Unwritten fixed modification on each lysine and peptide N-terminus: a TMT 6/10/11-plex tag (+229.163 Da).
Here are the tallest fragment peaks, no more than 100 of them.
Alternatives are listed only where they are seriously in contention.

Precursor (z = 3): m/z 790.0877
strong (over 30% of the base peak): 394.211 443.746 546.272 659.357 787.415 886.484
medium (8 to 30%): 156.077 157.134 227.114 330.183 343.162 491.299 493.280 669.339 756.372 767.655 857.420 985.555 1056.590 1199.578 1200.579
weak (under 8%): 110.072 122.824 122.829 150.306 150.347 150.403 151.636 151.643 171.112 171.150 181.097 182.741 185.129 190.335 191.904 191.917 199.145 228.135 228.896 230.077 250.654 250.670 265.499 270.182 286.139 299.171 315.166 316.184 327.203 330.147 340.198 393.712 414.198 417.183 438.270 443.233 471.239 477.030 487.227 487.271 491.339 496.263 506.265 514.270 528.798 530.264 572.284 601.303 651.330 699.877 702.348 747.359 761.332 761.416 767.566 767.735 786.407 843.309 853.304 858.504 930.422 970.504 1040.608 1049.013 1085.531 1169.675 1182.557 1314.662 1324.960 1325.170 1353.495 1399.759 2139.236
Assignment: SNDIQVVAINDLTSPTMLAH
P(correct): 99%
Modified residues: only the fixed ones | Calculated monoisotopic mass: 2367.2307 Da | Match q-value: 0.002 | Protein: Glyceraldehyde-3-phosphate dehydrogenase (gap, A0A0E3CRJ7) | Observed mass: 2367.241 Da | Termini: one end was not made by the enzyme | Order taken from the database: S1-D3
Ions assigned:
mz,ion
787.415,b5
886.484,b6
546.272,b3
659.357,b4
1056.590,b8
985.555,b7
156.077,y1
669.339,y6
857.420,y8
227.114,y2
756.372,y7
343.162,int. NDI
1200.579,y11 isotope
157.134,int. AI-CO
1199.578,y11
185.129,int. AI
414.198,int. AIND
340.198,y3
1085.531,y10
970.504,y9
514.270,int. PTMLA
230.077,int. ND
171.150,int. VV-CO
199.145,int. VV
330.147,int. PTM
327.203,int. QVV
1169.675,b9
228.135,int. QV
471.239,y4
270.182,int. VVA
286.139,int. TSP
299.171,int. AIN
417.183,int. SPTM
443.233,int. PTML
572.284,y5
110.072,immonium H
171.112,int. VA
1182.557,y11-NH3
651.330,y6-H2O

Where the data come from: Sample from Lacticaseibacillus rhamnosus. Sample conditions: strain: BS-Pro-8 (KCTC 15876BP); material: bacterial vesicles (extracellular vesicles and cell-derived vesicles, pooled); method: TMT 6-plex, nano-LC C18, Orbitrap Exploris 480; tmt channels: extracellular vesicles and cell-derived vesicles. Digestion enzyme: trypsin. The peptide ions were fragmented by HCD.